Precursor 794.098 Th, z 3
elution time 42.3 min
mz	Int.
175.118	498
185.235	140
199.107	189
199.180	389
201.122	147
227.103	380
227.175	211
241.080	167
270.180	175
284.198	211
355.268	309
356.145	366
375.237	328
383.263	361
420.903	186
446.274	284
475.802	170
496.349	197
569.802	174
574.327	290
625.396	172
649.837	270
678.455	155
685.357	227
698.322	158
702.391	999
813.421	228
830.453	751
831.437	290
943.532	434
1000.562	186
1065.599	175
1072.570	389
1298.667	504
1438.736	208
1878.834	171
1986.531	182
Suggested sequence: LLGVILEETNPEELQQQATVR
Reliability: near certain, 99%
Modified residues: none | Chemical formula: C103H174N28O36 | Calculated monoisotopic mass: 2379.2646 Da | Share of listed intensity explained: 78% | Backbone bonds with an ion: 13 of 20 | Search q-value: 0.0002 | Stretches of unproven order: L6-N10, P11-E12, T19-V20
Annotated peaks: y1 175.12, int(PE-28) 199.11, a2 199.18, int(TV) 201.12, int(PE) 227.10, b2 227.18, int(LGV) 270.18, b3 284.20, a4 355.27, int(PEE) 356.15, y3 375.24, b4 383.26, y4 446.27, b5 496.35, y5 574.33, y11^2 649.84, y6-17 685.36, y6 702.39, y7-17 813.42, y7 830.45, y8 943.53, b10-17 1065.60, y9 1072.57, y11 1298.67

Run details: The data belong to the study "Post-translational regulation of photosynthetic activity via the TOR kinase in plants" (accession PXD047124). The sample was taken from Nicotiana benthamiana. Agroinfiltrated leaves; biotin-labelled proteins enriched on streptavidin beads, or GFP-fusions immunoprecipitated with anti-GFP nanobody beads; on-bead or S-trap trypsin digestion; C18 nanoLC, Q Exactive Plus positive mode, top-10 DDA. The proteins were cleaved with trypsin. Ions fragmented via HCD.